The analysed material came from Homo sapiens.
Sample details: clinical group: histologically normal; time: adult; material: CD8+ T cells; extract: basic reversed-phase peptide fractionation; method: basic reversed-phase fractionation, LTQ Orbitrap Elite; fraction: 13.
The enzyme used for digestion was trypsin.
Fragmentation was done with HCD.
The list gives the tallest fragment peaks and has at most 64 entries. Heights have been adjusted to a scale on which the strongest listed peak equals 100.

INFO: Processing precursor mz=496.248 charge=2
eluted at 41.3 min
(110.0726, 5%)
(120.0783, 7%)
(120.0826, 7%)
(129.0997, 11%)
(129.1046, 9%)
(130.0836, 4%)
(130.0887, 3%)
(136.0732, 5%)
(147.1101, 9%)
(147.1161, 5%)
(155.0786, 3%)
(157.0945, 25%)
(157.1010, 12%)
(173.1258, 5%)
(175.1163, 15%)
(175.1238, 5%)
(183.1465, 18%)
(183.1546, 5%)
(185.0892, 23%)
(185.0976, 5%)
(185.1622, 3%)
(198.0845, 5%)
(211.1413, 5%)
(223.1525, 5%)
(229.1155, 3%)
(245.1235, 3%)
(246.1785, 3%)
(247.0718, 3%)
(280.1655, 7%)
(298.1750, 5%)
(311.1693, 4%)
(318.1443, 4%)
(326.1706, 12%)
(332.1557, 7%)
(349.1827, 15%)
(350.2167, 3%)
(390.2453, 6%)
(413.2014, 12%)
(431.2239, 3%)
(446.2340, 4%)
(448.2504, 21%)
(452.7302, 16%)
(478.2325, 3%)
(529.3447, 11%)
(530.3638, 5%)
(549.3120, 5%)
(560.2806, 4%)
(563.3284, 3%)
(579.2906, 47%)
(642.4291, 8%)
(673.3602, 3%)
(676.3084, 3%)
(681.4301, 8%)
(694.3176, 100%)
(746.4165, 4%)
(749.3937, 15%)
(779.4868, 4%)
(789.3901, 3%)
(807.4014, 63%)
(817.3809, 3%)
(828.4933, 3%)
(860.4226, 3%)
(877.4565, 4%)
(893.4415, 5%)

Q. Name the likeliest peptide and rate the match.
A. SPLDMVSSR, 0.99

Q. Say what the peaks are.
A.
175.1163  y1 +R
349.1827  y3 +SS
448.2504  y4 +V
579.2906  y5 +M
694.3176  y6 +D
807.4014  y7 +L
452.7302  y8^2 +P
185.0892  b2 +SP
298.1750  b3 +L
413.2014  b4 +D
817.3809  b8
245.1235  y2-NH3
332.1557  y3-NH3
431.2239  y4-NH3
676.3084  y6-H2O
789.3901  y7-H2O
280.1655  b3-H2O
157.0945  a2
229.1155  int(LD)
247.0718  int(DM)
326.1706  int(PLD)

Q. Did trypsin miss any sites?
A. None were missed.